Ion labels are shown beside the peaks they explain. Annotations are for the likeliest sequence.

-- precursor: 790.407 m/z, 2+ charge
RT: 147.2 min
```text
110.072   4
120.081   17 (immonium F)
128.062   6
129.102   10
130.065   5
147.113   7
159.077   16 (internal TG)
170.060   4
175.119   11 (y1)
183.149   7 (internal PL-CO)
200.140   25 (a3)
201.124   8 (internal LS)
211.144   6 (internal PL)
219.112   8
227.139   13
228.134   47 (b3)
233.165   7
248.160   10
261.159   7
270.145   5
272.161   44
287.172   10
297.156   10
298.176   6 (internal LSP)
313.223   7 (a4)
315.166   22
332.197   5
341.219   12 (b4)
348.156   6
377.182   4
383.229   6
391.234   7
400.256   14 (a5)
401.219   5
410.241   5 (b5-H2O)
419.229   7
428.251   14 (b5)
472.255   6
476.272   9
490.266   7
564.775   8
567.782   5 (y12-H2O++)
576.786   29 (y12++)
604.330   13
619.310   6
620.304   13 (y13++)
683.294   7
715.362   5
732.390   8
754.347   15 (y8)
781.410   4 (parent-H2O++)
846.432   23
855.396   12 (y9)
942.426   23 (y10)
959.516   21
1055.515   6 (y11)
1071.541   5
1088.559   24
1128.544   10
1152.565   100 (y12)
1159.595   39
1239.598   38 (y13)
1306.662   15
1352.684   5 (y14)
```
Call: GGILSPLSTGSSGFGSR (firm, 99%)
Modified residues: none | Backbone bonds with an ion: 8 of 16 | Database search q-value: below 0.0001 | Source protein: Short stop, isoform H (shot, A1Z9J3) | Location: 5627-5643 | Observed mass: 1578.799 Da

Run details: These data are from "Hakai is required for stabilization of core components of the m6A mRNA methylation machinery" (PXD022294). The origin of the sample is Drosophila melanogaster. Conditions of this sample: strain: S2R+; material: cells; genotype: control knockdown (lacZ dsRNA). Proteolytic enzyme: trypsin. Note that the data were acquired on Q Exactive Plus with HCD fragmentation.